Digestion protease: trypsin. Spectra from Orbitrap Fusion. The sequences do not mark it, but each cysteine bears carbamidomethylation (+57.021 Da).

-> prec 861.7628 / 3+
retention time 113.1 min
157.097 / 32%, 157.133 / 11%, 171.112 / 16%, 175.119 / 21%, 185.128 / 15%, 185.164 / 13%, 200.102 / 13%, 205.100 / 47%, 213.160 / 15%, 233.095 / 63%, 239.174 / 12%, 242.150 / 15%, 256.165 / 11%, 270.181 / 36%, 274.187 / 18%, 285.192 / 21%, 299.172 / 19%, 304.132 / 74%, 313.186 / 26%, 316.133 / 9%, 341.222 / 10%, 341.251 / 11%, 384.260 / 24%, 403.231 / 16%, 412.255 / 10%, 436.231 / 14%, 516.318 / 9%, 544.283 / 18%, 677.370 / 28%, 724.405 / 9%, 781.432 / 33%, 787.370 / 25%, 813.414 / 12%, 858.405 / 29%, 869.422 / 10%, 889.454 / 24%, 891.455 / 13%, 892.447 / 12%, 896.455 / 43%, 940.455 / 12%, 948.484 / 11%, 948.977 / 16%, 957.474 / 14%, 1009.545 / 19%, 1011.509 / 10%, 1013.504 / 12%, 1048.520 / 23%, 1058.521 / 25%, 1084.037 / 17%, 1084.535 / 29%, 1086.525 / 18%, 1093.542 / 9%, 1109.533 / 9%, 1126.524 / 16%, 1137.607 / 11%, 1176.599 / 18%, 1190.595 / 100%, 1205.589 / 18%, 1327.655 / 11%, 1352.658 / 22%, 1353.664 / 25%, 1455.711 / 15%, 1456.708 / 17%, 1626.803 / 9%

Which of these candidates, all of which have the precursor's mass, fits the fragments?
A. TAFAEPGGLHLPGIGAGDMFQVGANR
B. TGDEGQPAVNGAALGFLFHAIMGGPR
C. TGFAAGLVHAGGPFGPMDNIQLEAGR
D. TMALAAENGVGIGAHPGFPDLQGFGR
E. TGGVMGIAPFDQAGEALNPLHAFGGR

Choose D, TMALAAENGVGIGAHPGFPDLQGFGR.

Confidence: 99%
Peak assignments:
m/z 157.097: internal GV
m/z 157.133: internal AL-CO
m/z 171.112: internal GI
m/z 175.119: y1
m/z 185.128: internal AL
m/z 205.100: a2
m/z 233.095: b2
m/z 242.150: internal LQ
m/z 256.165: internal ALA
m/z 270.181: internal VGI
m/z 299.172: internal LQG
m/z 304.132: b3
m/z 436.231: y4
m/z 677.370: y6
m/z 813.414: y16++
m/z 889.454: y8
m/z 891.455: y18++
m/z 940.455: b10-H2O
m/z 948.484: y19++
m/z 1048.520: y21++
m/z 1084.037: y22++
m/z 1084.535: y22++ M+1
m/z 1093.542: y10
m/z 1190.595: y11
m/z 1327.655: y12
m/z 1455.711: y14
m/z 1456.708: y14 M+1